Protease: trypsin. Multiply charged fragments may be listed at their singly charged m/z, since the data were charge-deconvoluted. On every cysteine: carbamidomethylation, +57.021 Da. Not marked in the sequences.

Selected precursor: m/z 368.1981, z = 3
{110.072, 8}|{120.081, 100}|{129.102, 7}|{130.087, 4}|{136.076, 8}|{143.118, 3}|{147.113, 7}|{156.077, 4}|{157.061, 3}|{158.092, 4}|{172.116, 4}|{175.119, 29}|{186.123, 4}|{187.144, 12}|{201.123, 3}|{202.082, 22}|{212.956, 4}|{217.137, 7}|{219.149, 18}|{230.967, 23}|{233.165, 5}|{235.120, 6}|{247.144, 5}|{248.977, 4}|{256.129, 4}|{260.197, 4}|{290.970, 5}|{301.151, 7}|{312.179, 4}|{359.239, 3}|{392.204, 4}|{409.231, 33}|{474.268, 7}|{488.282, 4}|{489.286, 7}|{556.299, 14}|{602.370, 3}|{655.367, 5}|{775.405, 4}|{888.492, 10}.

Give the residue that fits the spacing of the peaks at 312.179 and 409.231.
The interval measures 97.052 and matches proline (P), residue mass 97.053.

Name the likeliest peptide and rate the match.
FVSNVFPHR
Posterior probability: 99%

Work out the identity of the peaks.
110.072 -> immonium H, 120.081 -> immonium F, 158.092 -> y(1)-NH3, 175.119 -> y(1), 202.082 -> internal SN, 219.149 -> a(2), 235.120 -> internal PH, 247.144 -> b(2), 301.151 -> internal VSN, 312.179 -> y(2), 392.204 -> y(3)-NH3, 409.231 -> y(3), 556.299 -> y(4), 655.367 -> y(5)

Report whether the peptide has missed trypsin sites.
No.

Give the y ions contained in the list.
y1, y2, y3, y4 and y5.

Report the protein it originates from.
Inorganic pyrophosphatase (LOC118282016, A0A9R0ETK2, Spodoptera frugiperda), residues 130 to 138 (other genes whose proteins hold it: 1).

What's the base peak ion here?
m/z 120.081 is labelled immonium F, which refers to the immonium ion of phenylalanine.